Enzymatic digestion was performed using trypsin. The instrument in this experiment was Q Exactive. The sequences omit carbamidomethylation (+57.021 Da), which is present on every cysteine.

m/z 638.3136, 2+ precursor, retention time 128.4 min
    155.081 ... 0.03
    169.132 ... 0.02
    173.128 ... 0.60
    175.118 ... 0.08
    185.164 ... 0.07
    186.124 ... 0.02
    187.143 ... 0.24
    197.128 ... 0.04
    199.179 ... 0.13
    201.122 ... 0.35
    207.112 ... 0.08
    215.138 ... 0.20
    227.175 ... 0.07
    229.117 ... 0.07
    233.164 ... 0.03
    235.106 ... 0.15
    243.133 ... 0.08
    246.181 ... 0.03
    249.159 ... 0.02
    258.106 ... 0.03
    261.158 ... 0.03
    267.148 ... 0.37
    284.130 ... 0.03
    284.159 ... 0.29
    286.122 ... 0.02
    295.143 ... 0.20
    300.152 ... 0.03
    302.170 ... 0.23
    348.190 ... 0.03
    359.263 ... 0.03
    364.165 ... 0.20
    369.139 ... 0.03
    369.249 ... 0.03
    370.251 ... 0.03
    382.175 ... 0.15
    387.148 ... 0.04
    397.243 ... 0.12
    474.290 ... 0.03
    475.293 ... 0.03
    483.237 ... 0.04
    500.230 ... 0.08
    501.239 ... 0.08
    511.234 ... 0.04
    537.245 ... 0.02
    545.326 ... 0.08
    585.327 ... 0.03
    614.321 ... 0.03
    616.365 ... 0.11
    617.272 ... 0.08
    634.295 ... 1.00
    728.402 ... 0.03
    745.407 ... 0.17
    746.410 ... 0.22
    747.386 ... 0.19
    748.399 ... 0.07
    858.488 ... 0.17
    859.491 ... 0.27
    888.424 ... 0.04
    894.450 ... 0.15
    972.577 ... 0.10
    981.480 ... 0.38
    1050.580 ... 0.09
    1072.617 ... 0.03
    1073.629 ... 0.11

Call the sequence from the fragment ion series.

The neutral mass of the precursor (m/z 638.3136, 2+) is 1274.613 Da.

Start at 19.018 (water plus a proton) and follow the y series from the C-terminus:
y1 175.118: +156.100 = R
y(n) 537.245: +362.127 = a gap of unknown composition
y(n) 634.295: +97.050 = P
y(n) 747.386: +113.091 = L/I
y(n) 894.450: +147.064 = F
y(n) 981.480: +87.030 = S
Remainder from the last y ion to MH+: 294.14 = a gap consistent with F + F

b ladder (N-terminus first), start = proton (1.007):
b2 295.143: +294.136 = a gap consistent with F + F
b3 382.175: +87.032 = S

What the steps support is <294.136>SFLP<362.127>R; they leave the rest open. Leu and Ile weigh the same, so both are written L.

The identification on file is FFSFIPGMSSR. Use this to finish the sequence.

FF accounts for the 294.136 gap (calc. 294.137).
GMSS accounts for the 362.127 gap (calc. 362.126).
The peptide's calculated mass is 1274.612 Da.

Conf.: 99%
Matched peaks:
- 175.118: y1
- 537.245: y5
- 634.295: y6
- 747.386: y7
- 894.450: y8
- 981.480: y9
- 295.143: b2
- 382.175: b3
- 617.272: y6-NH3
- 364.165: b3-H2O
- 511.234: b4-H2O
- 267.148: a2
- 286.122: internal-PGM
- 348.190: internal-SFI